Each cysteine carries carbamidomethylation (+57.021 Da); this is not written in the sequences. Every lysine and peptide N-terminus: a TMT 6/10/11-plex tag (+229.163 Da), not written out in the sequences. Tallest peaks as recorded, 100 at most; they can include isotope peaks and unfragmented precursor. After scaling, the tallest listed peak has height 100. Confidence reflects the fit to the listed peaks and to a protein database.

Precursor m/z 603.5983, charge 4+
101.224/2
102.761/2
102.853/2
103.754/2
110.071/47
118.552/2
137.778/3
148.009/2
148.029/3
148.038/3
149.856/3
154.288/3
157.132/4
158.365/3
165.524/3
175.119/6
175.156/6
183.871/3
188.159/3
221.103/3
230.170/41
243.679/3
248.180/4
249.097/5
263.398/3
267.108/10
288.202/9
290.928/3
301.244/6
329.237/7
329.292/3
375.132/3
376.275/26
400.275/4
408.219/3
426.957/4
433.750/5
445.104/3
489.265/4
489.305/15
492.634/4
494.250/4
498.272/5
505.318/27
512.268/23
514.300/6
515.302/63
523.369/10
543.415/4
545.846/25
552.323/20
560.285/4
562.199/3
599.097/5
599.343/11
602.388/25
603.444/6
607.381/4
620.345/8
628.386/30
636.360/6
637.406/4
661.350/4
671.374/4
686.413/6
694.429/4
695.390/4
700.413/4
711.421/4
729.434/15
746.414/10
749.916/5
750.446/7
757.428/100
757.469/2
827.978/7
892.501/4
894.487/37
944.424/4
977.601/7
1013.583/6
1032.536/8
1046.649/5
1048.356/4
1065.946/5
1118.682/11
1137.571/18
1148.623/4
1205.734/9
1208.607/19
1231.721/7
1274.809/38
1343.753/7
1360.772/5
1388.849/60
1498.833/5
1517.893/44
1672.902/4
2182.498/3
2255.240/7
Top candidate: VADLEHENALLKDEK (confidence 99%)
Modified residues: only the fixed ones | Formula: C98[13C]12H182N23[15N]3O33 | Calculated mass: 2410.3676 Da | From protein: Unconventional myosin-Vb (Myo5b, P21271) | Protein positions: 1018-1032 | Taxon: Mus musculus | Observed mass: 2410.364 Da | Order not shown by the fragments: none
Peaks accounted for: imm. H = 110.071 | whole tag = 230.170 | internal EH-H2O = 249.097 | internal EH = 267.108 | a1 = 301.244 | b1 = 329.237 | y1 = 376.275 | b2 = 400.275 | y4(2+) = 489.305 | y2 = 505.318 | b7(2+) = 512.268 | b3 = 515.302 | y5(2+) = 545.846 | y10(3+) = 552.323 | b8-H2O(2+) = 560.285 | prec-H2O(4+) = 599.097 | prec-NH3(4+) = 599.343 | y3 = 620.345 | b4 = 628.386 | b13(3+) = 636.360 | b10(2+) = 661.350 | y13(3+) = 671.374 | y8-NH3(2+) = 686.413 | a5 = 729.434 | y9-H2O(2+) = 750.446 | b5 = 757.428 | y10(2+) = 827.978 | y11(2+) = 892.501 | b6 = 894.487 | y4 = 977.601 | b8 = 1137.571 | b9 = 1208.607 | y7 = 1274.809 | y8 = 1388.849 | y9 = 1517.893

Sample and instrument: This sample is of Mus musculus origin. Recorded for this sample: strain: C57BL/6J; genotype: wild type. Protein digestion was performed with trypsin. For these measurements the instrument was Orbitrap Fusion Lumos.